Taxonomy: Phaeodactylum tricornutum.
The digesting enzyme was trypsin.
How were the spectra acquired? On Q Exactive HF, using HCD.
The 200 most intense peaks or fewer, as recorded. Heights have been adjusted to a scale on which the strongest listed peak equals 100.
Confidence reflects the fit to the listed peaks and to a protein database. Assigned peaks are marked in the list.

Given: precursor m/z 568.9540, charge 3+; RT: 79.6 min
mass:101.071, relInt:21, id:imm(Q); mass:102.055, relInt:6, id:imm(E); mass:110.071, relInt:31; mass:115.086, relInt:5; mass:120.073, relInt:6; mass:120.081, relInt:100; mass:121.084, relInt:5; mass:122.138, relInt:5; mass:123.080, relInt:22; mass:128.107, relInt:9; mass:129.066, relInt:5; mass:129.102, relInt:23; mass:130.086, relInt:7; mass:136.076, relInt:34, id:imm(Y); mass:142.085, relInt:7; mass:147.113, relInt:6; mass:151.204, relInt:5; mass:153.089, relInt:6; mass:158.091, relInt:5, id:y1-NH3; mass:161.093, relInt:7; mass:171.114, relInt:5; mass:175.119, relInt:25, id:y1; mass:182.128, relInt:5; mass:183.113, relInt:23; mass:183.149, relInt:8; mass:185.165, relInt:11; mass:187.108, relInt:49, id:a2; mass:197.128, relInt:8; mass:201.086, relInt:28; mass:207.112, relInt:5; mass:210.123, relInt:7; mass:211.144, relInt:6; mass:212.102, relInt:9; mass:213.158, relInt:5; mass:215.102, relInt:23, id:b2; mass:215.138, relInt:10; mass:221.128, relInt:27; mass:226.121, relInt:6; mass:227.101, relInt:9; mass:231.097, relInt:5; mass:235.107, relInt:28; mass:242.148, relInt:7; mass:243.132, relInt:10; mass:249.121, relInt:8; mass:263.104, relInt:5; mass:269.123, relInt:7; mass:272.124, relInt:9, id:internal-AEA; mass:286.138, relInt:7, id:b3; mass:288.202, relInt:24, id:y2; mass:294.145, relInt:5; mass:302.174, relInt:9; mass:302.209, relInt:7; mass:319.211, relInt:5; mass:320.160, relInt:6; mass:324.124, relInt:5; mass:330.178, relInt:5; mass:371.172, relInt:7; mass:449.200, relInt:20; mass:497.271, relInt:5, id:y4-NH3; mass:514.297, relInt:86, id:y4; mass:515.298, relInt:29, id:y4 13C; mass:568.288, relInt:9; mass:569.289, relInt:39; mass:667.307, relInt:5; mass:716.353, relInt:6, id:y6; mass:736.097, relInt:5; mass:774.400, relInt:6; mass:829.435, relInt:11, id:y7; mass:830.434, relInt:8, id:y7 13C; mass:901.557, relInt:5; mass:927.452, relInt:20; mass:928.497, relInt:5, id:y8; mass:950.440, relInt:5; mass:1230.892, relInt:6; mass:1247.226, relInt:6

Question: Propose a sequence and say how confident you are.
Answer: DVAEAYQVLSDPELR (prob. 99%)

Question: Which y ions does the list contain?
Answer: y1, y2, y4, y6, y7 and y8.

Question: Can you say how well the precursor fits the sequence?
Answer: Computed m/z 568.9528, giving +2.1 ppm error.

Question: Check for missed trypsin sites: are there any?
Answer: No, none.